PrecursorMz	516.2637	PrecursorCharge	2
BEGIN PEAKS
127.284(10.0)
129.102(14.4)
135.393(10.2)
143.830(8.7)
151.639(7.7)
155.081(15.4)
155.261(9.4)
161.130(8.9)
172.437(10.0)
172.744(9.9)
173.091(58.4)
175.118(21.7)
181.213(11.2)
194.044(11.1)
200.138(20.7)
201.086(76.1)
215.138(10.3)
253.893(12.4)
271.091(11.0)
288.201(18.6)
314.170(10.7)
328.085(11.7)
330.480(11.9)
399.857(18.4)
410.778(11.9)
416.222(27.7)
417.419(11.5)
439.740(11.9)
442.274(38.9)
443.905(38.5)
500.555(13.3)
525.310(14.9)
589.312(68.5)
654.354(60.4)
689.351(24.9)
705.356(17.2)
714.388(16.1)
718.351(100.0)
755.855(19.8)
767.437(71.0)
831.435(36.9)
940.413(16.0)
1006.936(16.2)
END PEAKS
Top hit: AEIEM[+15.9949]GPLR (near certain)
Share of listed intensity explained: 60%
Bonds covered: 6 of 8
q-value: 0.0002
Measured neutral mass: 1030.513 Da
Residues the ladder does not order: A1-E2, G6-P7
Marked peaks: y6 = 718.351 | b2 = 201.086 | y7-CH4SO = 767.437 | y5 = 589.312 | y6-CH4SO = 654.354 | a2 = 173.091 | y4 = 442.274 | y7 = 831.435 | y7²⁺ = 416.222 | y1 = 175.118 | y2 = 288.201 | GP internal = 155.081 | y5-CH4SO = 525.310 | b3 = 314.170

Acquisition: Organism(s): Arabidopsis thaliana. Sample details: strain: Col-0; extract: anti-YFP co-immunoprecipitate. Proteolysis: trypsin. For these measurements the instrument was Q Exactive. Processing: isotope clusters collapsed and converted to charge 1; other peaks left as measured.